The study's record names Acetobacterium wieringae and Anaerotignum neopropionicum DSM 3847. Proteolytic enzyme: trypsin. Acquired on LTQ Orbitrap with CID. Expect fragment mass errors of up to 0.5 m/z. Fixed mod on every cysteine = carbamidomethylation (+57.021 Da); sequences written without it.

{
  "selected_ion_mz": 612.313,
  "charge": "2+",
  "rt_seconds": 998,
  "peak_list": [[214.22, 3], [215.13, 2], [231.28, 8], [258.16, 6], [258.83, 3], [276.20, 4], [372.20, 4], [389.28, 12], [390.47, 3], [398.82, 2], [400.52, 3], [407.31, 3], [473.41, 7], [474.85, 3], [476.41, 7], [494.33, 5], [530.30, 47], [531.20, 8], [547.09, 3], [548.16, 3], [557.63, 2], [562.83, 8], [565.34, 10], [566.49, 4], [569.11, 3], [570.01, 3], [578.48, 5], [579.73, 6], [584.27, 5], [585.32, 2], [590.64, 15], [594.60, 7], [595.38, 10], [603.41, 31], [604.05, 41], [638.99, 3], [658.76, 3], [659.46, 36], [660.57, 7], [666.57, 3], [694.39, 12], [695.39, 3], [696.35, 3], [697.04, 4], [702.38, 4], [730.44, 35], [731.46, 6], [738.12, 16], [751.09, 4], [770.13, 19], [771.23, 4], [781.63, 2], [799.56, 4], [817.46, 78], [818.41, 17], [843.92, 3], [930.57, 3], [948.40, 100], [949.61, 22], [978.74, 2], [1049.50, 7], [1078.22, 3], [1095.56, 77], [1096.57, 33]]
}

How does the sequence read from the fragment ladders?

The precursor's neutral mass is 1222.611 Da, given m/z 612.313 and charge 2+.

The y ions, taken from the C-terminus, build up from water plus a proton (19.018):
y? 473.41: +454.39 = an unresolved gap
y? 530.30: +56.89 = G
y? 659.46: +129.16 = E
y? 730.44: +70.98 = A
y? 817.46: +87.02 = S
y? 948.40: +130.94 = M
y? 1095.56: +147.16 = F
Going from the last y ion to the whole peptide (MH+): 128.06 = K/Q

b ladder from the N-terminus, baseline proton = 1.007:
b2 276.20: +275.19 = a gap that could be C(+57.02) + D, or F + K/Q, or K/Q + M(+15.99)
b3 407.31: +131.11 = M
b4 494.33: +87.02 = S
b5 565.34: +71.01 = A
b6 694.39: +129.05 = E
b? 1049.50: +355.11 = an unresolved gap
(MH+ - H2O) less the final b ion: 156.11 = R

b 1049.50 plus y 473.41 differs from the neutral mass plus two protons by 298.28 = an unresolved gap

These steps get as far as (K/Q)FMSAEG[298.28 Da]R, leaving the gaps open.

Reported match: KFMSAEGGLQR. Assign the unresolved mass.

GLQ weighs 298.164, for the gap of 298.28.
Total: 1222.613 Da calculated, 1222.611 Da from the precursor.

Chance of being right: 0.99
Fragment matches:
258.16,b_2-18
276.20,b_2
389.28,b_3-18
390.47,b_3-18+i
407.31,b_3
473.41,y_4
474.85,y_9^2
476.41,b_4-18
494.33,b_4
530.30,y_5
531.20,y_5+i
565.34,b_5
566.49,b_5+i
603.41,p-18^2
659.46,y_6
660.57,y_6+i
694.39,b_6
695.39,b_6+i
730.44,y_7
731.46,y_7+i
799.56,y_8-18
817.46,y_8
818.41,y_8+i
930.57,y_9-18
948.40,y_9
1049.50,b_10
1095.56,y_10
1096.57,y_10+i